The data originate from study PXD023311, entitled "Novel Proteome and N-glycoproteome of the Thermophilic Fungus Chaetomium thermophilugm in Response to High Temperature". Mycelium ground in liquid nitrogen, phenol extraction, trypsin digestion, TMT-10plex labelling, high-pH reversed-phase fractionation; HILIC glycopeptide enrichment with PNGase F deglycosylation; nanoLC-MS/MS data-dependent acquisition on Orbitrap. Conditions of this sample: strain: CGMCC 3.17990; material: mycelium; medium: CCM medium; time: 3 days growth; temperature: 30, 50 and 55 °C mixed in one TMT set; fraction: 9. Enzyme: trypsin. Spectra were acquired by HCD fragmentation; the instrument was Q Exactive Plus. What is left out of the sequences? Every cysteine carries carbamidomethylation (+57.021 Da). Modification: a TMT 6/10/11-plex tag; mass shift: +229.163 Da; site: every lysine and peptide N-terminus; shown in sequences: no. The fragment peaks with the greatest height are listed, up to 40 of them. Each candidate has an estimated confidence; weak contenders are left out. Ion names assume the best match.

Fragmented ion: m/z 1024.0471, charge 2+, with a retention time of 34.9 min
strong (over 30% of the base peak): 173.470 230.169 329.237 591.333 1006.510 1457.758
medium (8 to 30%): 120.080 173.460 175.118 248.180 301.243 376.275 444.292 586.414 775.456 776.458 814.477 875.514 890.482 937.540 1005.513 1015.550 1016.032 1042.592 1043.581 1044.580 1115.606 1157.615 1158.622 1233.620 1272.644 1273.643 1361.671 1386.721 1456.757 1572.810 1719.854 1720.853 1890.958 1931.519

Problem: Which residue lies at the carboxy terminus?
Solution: Arginine (R)

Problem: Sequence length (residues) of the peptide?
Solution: Number of residues: 16.

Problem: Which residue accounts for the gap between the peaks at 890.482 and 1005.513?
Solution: The gap comes to 115.031. The residue that fits is aspartate (D), residue mass 115.027.

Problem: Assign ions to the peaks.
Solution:
m/z 175.12: y1 +R
m/z 444.29: y4 +VGI
m/z 814.48: y7 +QLE
m/z 1042.59: y9 +ID
m/z 1157.62: y10 +D
m/z 1272.64: y11 +N(deam)
m/z 1456.76: y13 +AL
m/z 329.24: b1 +V
m/z 591.33: b3 +FD
m/z 775.46: b5 +AL
m/z 890.48: b6 +N(deam)
m/z 1005.51: b7 +D
m/z 1233.62: b9 +ID
m/z 1361.67: b10 +Q
m/z 301.24: a1
m/z 120.08: imm F
m/z 230.17: intact tag
m/z 1273.64: y11+i

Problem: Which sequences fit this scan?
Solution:
#1 VFDALN(deam)DIDQLEVGIR (prob. 0.99)

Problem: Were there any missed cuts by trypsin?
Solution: The peptide contains none.